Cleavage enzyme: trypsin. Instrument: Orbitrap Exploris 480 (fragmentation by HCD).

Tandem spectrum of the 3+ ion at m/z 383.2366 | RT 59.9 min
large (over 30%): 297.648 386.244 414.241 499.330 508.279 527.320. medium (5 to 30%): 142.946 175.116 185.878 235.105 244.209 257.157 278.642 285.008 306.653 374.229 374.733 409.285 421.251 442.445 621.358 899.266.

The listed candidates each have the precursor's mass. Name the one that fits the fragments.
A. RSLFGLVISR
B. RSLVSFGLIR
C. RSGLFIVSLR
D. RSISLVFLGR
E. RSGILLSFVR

Choice E, RSGILLSFVR.

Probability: 0.99
Interpreted peaks: 175.116 y1; 421.251 y3; 508.279 y4; 621.358 y5; 414.241 b4; 527.320 b5; 257.157 y2-17; 386.244 a4; 499.330 a5; 235.105 internal SF